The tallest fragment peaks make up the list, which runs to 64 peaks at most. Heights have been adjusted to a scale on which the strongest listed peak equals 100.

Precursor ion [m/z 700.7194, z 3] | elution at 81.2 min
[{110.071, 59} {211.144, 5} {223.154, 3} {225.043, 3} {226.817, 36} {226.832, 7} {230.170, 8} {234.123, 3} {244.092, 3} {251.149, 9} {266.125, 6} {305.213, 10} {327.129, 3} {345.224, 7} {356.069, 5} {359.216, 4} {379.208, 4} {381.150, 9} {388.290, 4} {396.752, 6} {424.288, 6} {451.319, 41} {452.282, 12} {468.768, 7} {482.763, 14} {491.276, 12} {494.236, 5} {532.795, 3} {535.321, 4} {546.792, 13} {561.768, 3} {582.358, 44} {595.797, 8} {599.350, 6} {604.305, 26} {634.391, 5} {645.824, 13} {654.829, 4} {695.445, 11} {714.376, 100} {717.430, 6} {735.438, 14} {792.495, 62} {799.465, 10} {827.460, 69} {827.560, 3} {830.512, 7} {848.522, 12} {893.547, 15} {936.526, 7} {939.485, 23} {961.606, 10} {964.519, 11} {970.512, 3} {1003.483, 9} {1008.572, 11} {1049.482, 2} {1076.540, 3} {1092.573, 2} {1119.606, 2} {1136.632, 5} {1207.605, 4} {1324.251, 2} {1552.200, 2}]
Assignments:
immonium H	110.071
internal-PL	211.144
internal-LH-28	223.154
internal-QD	244.092
internal-LH	251.149
internal-HQ	266.125
whole tag	305.213
internal-LHQ	379.208
internal-HQD	381.150
y4(2+)	396.752
a1	424.288
y1	451.319
b1	452.282
b5(2+)	482.763
internal-DLHQ	494.236
b6(2+)	546.792
y2	582.358
b7-17(2+)	595.797
b2	599.350
b7(2+)	604.305
b8-18(2+)	645.824
b8(2+)	654.829
y3	695.445
b3	714.376
y4	792.495
a4	799.465
b4	827.460
y5	893.547
a5	936.526
b5	964.519
y6	1008.572
b6	1092.573
y7-17	1119.606
y7	1136.632
b7	1207.605
Call: (tmtpro)-FFDLHQDTPLMK(tmtpro) - 99%
Modified residues: a TMTpro tag on the N-terminus and a TMTpro tag on K12 | Protein match: Adventurous gliding motility protein U (agmU, Q6MMZ1) | Position in protein: 97-108 | Precursor neutral mass: 2099.136 Da | Residues whose order the peaks leave open: none
Probably co-isolated: (tmtpro)-MVVTLIHPIAM(ox)DDGLR, 3+, precursor 701.05. Ions: y3 345.224, b2 535.321, b3 634.391, b4 735.438, b5 848.522, b6 961.606, y9 1003.483

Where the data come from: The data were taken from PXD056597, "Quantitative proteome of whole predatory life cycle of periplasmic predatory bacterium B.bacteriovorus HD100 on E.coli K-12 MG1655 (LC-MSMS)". Species of origin: Bdellovibrio bacteriovorus HD100. Recorded for this sample: strain: HD100 and K-12 MG1655; material: cell pellet; genotype: wild type; medium: Ca/HEPES buffer. enzyme=trypsin. Recorded on Orbitrap Fusion Lumos.